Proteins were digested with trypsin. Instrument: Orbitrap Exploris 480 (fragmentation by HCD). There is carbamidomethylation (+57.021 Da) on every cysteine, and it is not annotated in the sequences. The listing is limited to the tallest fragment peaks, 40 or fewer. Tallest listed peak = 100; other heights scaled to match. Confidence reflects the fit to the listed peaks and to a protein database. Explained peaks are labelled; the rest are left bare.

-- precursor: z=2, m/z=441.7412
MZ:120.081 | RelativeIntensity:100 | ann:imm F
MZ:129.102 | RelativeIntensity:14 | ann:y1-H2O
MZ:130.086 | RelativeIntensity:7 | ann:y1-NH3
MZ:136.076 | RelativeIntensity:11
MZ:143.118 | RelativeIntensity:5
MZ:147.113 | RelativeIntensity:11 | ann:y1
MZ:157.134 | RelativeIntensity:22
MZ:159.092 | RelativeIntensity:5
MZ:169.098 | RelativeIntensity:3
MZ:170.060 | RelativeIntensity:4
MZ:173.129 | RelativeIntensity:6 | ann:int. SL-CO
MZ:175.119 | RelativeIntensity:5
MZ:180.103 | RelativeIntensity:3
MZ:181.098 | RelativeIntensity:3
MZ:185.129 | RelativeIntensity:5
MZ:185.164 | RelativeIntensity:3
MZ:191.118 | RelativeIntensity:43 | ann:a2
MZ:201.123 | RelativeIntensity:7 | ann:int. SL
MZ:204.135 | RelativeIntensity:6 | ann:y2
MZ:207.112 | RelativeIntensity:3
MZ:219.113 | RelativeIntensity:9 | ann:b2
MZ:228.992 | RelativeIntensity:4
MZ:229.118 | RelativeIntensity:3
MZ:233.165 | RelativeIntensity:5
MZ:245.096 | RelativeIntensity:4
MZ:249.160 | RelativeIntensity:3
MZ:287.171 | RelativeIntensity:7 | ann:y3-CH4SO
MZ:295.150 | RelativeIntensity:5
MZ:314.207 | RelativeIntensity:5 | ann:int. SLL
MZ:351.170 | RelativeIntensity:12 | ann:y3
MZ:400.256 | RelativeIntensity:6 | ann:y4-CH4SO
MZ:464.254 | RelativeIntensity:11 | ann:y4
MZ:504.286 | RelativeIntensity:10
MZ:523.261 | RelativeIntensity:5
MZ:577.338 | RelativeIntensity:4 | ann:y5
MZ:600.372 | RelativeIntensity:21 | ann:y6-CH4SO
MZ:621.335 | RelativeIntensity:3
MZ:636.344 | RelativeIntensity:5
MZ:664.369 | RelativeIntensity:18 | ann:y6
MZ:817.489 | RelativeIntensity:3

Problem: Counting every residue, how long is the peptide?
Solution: Residue count: 8.

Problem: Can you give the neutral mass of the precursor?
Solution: Result 881.468 Da; calc: (m/z − 1.00728) × 2.

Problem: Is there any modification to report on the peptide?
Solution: Yes, the following: oxidation on M6.

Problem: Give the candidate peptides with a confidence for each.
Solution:
1. AFSLLM(+15.99)GK, probability 0.99